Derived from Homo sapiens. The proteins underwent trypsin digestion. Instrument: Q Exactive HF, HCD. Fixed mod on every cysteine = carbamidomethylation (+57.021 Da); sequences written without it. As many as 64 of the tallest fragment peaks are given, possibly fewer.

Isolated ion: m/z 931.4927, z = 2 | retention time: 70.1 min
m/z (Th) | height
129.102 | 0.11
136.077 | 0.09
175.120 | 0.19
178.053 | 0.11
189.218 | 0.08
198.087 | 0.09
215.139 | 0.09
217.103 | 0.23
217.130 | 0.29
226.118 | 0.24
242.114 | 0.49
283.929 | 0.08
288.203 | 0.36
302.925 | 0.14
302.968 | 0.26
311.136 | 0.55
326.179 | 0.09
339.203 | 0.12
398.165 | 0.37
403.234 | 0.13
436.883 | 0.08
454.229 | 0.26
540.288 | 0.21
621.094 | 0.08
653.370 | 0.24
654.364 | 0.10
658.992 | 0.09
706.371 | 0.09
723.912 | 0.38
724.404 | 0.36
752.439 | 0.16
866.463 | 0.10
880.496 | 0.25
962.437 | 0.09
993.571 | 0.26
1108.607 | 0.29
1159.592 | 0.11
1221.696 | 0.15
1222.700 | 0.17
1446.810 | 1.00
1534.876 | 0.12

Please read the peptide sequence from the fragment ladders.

The precursor has m/z 931.4927 and charge 2+, which gives a neutral mass of 1860.971 Da.

y ladder from the C-terminus, baseline water + proton = 19.018:
y1 175.120: +156.102 = R
y2 288.203: +113.083 = L/I
y3 403.234: +115.031 = D
y4 540.288: +137.054 = H
y5 653.370: +113.082 = L/I
y6 752.439: +99.069 = V
y7 880.496: +128.057 = Q
y8 993.571: +113.075 = L/I
y9 1108.607: +115.036 = D
y10 1221.696: +113.089 = L/I
y12 1446.810: +225.114 = a mass that would fit P + Q
MH+ exceeds the last y ion by 415.17, corresponding to an unread stretch

From these steps alone: [gap 415.17][gap 225.114]LDLQVLHDLR. L stands for leucine or isoleucine, which have the same mass.

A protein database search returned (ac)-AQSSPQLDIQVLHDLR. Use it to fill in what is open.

415.17 = (ac)-AQSS (calculated 415.170)
225.114 = PQ (calculated 225.111)
Calculated mass 1860.969 Da; observed 1860.971 Da.

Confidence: 0.99
Assignments: 175.120 y1, 288.203 y2, 403.234 y3, 540.288 y4, 653.370 y5, 752.439 y6, 880.496 y7, 993.571 y8, 1108.607 y9, 1221.696 y10, 1446.810 y12, 723.912 y12^2+, 242.114 b2, 866.463 y15-NH3^2+, 311.136 b3-H2O, 398.165 b4-H2O, 226.118 internal PQ, 339.203 internal PQL, 454.229 internal PQLD, 1222.700 y10 13C